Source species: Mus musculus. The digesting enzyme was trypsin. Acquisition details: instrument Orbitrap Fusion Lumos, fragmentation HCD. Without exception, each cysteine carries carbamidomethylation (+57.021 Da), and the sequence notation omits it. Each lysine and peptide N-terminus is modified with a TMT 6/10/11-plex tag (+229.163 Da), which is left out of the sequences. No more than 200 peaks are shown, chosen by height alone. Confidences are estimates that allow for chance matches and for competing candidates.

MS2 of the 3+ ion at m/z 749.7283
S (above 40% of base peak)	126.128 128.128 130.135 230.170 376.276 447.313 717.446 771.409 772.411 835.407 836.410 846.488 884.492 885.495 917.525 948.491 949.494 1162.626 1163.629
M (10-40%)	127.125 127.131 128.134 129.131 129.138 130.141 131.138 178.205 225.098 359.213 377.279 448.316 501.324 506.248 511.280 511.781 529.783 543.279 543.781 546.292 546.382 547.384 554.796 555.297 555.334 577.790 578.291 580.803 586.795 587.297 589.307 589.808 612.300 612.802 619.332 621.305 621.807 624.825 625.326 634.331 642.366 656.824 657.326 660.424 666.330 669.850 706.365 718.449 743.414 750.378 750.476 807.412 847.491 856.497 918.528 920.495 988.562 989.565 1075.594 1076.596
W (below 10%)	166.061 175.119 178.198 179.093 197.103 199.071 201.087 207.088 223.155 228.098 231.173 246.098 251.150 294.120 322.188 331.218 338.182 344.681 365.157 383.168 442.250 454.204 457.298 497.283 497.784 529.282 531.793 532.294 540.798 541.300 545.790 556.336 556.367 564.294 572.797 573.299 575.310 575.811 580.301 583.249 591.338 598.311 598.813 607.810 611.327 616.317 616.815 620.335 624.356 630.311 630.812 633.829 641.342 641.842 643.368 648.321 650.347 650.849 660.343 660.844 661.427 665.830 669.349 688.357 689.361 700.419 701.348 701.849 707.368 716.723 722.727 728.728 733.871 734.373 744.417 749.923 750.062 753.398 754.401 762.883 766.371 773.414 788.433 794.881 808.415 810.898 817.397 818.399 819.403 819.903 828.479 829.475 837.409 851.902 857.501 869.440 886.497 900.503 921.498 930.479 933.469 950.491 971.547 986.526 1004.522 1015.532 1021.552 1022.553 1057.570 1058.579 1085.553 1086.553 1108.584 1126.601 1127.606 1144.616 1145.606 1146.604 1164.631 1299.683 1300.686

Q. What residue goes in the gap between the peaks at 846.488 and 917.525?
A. Gap of 71.037 observed, consistent with residue mass 71.037 for alanine (A).

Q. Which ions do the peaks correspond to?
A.
- 126.128: reporter
- 127.125: reporter
- 127.131: reporter
- 128.128: reporter
- 128.134: reporter
- 129.131: reporter
- 129.138: reporter
- 130.135: reporter
- 130.141: reporter
- 131.138: reporter
- 197.103: int. HS-CO
- 201.087: int. AE
- 207.088: int. HS-H2O
- 223.155: int. LH-CO
- 225.098: int. HS
- 230.170: cleaved tag
- 231.173: cleaved tag isotope
- 251.150: int. LH
- 331.218: a1
- 338.182: int. LHS
- 359.213: b1
- 376.276: y1
- 377.279: y1 isotope
- 383.168: int. HSSA
- 442.250: b2-CH4SO
- 447.313: y2
- 448.316: y2 isotope
- 506.248: b2
- 529.783: y9-NH3 2+
- 543.279: b7 2+
- 543.781: b7 2+ isotope
- 546.382: y3
- 547.384: y3 isotope
- 555.334: b3-CH4SO
- 556.336: b3-CH4SO isotope
- 577.790: b8-H2O 2+
- 578.291: b8-H2O 2+ isotope
- 586.795: b8 2+
- 587.297: b8 2+ isotope
- 591.338: a3
- 619.332: b3
- 620.335: b3 isotope
- 621.305: b9-H2O 2+
- 630.311: b9 2+
- 630.812: b9 2+ isotope
- 641.342: y11-H2O 2+
- 641.842: y11-H2O 2+ isotope
- 642.366: b4-CH4SO
- 643.368: b4-CH4SO isotope
- 650.347: y11 2+
- 656.824: b10-H2O 2+
- 657.326: b10-H2O 2+ isotope
- 660.424: y4
- 661.427: y4 isotope
- 665.830: b10 2+
- 666.330: b10 2+ isotope
- 688.357: b4-H2O
- 689.361: b4-H2O isotope
- 700.419: y5-NH3
- 701.348: b11 2+
- 706.365: b4
- 707.368: b4 isotope
- 717.446: y5
- 718.449: y5 isotope
- 771.409: y13 2+
- 807.412: a5
- 808.415: a5 isotope
- 817.397: b5-H2O
- 818.399: b5-H2O isotope
- 819.403: b5-H2O 2nd isotope
- 828.479: y6-H2O
- 829.475: y6-H2O isotope
- 835.407: b5
- 836.410: b5 isotope
- 837.409: b5 2nd isotope
- 846.488: y6
- 847.491: y6 isotope
- 884.492: b6-CH4SO
- 885.495: b6-CH4SO isotope
- 886.497: b6-CH4SO 2nd isotope
- 900.503: y7-NH3
- 917.525: y7
- 918.528: y7 isotope
- 920.495: a6
- 921.498: a6 isotope
- 930.479: b6-H2O
- 948.491: b6
- 949.494: b6 isotope
- 950.491: b6 2nd isotope
- 988.562: y8
- 989.565: y8 isotope
- 1021.552: b7-CH4SO
- 1022.553: b7-CH4SO isotope
- 1075.594: y9
- 1076.596: y9 isotope
- 1085.553: b7
- 1086.553: b7 isotope
- 1108.584: b8-CH4SO
- 1144.616: y10-H2O
- 1145.606: y10-NH3
- 1146.604: y10-NH3 isotope
- 1162.626: y10
- 1163.629: y10 isotope
- 1164.631: y10 2nd isotope
- 1299.683: y11

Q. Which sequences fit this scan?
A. EM(ox)ISELHSSAAEGNVAK, probability 0.99

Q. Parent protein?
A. NAD-capped RNA hydrolase NUDT12 (Nudt12, Q9DCN1), residues 11 to 27.

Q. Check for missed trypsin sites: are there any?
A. There are none.